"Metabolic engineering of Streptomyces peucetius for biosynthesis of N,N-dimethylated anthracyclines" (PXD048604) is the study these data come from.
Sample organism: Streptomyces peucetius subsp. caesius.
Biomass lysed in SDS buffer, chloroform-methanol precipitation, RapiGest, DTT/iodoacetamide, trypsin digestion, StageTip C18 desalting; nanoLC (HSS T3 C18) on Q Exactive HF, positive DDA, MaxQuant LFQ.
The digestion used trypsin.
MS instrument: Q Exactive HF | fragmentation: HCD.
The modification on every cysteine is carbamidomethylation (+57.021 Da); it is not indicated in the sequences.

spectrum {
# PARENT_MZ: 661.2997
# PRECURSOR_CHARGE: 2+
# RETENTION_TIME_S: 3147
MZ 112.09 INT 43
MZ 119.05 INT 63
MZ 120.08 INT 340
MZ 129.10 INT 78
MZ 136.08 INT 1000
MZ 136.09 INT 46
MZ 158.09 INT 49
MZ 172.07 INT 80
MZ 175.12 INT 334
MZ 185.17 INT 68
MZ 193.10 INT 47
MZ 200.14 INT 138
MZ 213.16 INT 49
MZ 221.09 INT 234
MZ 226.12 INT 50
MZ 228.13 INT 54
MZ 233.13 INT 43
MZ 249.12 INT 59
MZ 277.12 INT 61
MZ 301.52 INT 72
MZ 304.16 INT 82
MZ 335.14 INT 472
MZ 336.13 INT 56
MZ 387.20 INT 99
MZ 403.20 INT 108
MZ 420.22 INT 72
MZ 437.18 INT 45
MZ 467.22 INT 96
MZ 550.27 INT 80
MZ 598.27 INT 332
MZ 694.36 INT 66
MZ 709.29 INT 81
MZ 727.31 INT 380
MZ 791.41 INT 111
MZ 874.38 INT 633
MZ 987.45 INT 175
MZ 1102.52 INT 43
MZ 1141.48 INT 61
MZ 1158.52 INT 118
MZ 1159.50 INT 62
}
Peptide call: YGNLFEMYER (0.99)
PTMs: none
Chemical formula: C60H84N14O18S
Share of listed intensity explained: 78%
Cleavages seen: 9 of 9
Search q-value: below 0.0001
Protein match: Fumarate reductase/succinate dehydrogenase flavoprotein subunit (OGH68_33750, A0ABY6IG16)
Species: Streptomyces peucetius
Measured neutral mass: 1320.585 Da
Residues whose order the peaks leave open: none
Marked peaks: 136.08 [immonium Y]; 874.38 [y6]; 335.14 [b3]; 727.31 [y5]; 120.08 [immonium F]; 175.12 [y1]; 598.27 [y4]; 221.09 [b2]; 987.45 [y7]; 200.14 [internal NL-CO]; 1158.52 [y9]; 467.22 [y3]; 304.16 [y2]; 172.07 [internal GN]; 277.12 [internal FE]; 249.12 [internal FE-CO]; 228.13 [internal NL]; 158.09 [y1-NH3]; 193.10 [a2]; 112.09 [immonium R-NH3]